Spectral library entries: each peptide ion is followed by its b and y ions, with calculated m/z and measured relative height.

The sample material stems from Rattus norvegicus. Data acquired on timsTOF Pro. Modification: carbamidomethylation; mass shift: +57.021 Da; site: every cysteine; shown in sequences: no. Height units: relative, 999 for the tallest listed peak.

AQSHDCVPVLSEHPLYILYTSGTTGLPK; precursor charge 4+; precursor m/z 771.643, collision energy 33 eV
  Mz 380.714 Int 562 (y8++)
  Mz 399.664 Int 134 (b7++)
  Mz 431.237 Int 419 (y9++)
  Mz 497.724 Int 419 (b9++)
  Mz 512.769 Int 433 (y10++)
  Mz 515.319 Int 98 (y5)
  Mz 554.266 Int 379 (b10++)
  Mz 569.311 Int 245 (y11++)
  Mz 616.366 Int 490 (y6)
  Mz 673.388 Int 388 (y7)
  Mz 699.252 Int 214 (b6)
  Mz 730.833 Int 214 (b13++)
  Mz 760.420 Int 999 (y8)
  Mz 798.320 Int 410 (b7)
  Mz 835.901 Int 263 (b15++)
  Mz 861.468 Int 343 (y9)
  Mz 917.433 Int 839 (b16++)
  Mz 973.975 Int 611 (b17++)
  Mz 989.020 Int 245 (y18++)
  Mz 994.441 Int 85 (b9)
  Mz 1024.531 Int 392 (y10)
  Mz 1030.517 Int 277 (b18++)
  Mz 1112.049 Int 232 (b19++)
  Mz 1137.615 Int 45 (y11)
  Mz 1162.573 Int 486 (b20++)

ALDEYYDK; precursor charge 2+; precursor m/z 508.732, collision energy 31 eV
  Mz 262.140 Int 122 (y2)
  Mz 300.155 Int 69 (b3)
  Mz 425.203 Int 96 (y3)
  Mz 429.198 Int 41 (b4)
  Mz 588.266 Int 206 (y4)
  Mz 717.309 Int 250 (y5)
  Mz 832.336 Int 999 (y6)
  Mz 945.420 Int 214 (y7)

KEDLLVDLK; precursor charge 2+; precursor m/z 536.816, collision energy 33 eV
  Mz 260.197 Int 715 (y2)
  Mz 373.172 Int 999 (b3)
  Mz 375.224 Int 954 (y3)
  Mz 474.292 Int 749 (y4)
  Mz 486.256 Int 511 (b4)
  Mz 587.376 Int 624 (y5)
  Mz 599.340 Int 715 (b5)
  Mz 698.408 Int 102 (b6)
  Mz 700.460 Int 420 (y6)
  Mz 813.435 Int 556 (b7)
  Mz 815.487 Int 659 (y7)
  Mz 926.519 Int 568 (b8)
  Mz 944.530 Int 261 (y8)

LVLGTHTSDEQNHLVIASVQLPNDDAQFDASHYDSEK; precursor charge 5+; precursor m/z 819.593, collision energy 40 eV
  Mz 363.187 Int 417 (y3)
  Mz 526.220 Int 293 (y9++)
  Mz 621.372 Int 237 (b6)
  Mz 641.278 Int 237 (y5)
  Mz 663.784 Int 401 (y11++)
  Mz 699.302 Int 389 (y12++)
  Mz 716.844 Int 317 (b13++)
  Mz 722.420 Int 84 (b7)
  Mz 773.386 Int 345 (b14++)
  Mz 778.337 Int 333 (y6)
  Mz 809.452 Int 76 (b8)
  Mz 814.329 Int 437 (y14++)
  Mz 822.921 Int 357 (b15++)
  Mz 865.369 Int 76 (y7)
  Mz 871.350 Int 313 (y15++)
  Mz 879.463 Int 425 (b16++)
  Mz 914.981 Int 999 (b17++)
  Mz 919.877 Int 658 (y16++)
  Mz 924.479 Int 84 (b9)
  Mz 936.406 Int 345 (y8)
  Mz 958.497 Int 309 (b18++)
  Mz 976.419 Int 289 (y17++)
  Mz 1008.031 Int 329 (b19++)
  Mz 1051.433 Int 257 (y9)
  Mz 1053.521 Int 249 (b10)
  Mz 1072.061 Int 297 (b20++)
  Mz 1128.603 Int 136 (b21++)
  Mz 1198.501 Int 189 (y10)
  Mz 1326.560 Int 201 (y11)
  Mz 1397.597 Int 116 (y12)

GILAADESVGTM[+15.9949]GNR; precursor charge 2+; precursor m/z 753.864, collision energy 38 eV
  Mz 284.197 Int 460 (b3)
  Mz 346.183 Int 112 (y3)
  Mz 355.234 Int 301 (b4)
  Mz 426.271 Int 252 (b5)
  Mz 493.219 Int 134 (y4)
  Mz 541.298 Int 198 (b6)
  Mz 594.266 Int 119 (y5)
  Mz 651.288 Int 999 (y6)
  Mz 670.341 Int 282 (b7)
  Mz 750.356 Int 639 (y7)
  Mz 757.373 Int 120 (b8)
  Mz 837.388 Int 586 (y8)
  Mz 856.441 Int 32 (b9)
  Mz 913.463 Int 134 (b10)
  Mz 966.431 Int 244 (y9)
  Mz 1014.510 Int 66 (b11)
  Mz 1081.458 Int 315 (y10)
  Mz 1152.495 Int 301 (y11)
  Mz 1161.546 Int 72 (b12)
  Mz 1223.532 Int 217 (y12)
  Mz 1336.616 Int 66 (y13)

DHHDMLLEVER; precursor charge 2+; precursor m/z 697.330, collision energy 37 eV
  Mz 253.093 Int 426 (b2)
  Mz 390.152 Int 599 (b3)
  Mz 532.273 Int 174 (y4)
  Mz 645.357 Int 200 (y5)
  Mz 749.304 Int 530 (b6)
  Mz 758.441 Int 391 (y6)
  Mz 889.481 Int 999 (y7)
  Mz 1004.508 Int 261 (y8)
  Mz 1141.567 Int 217 (y9)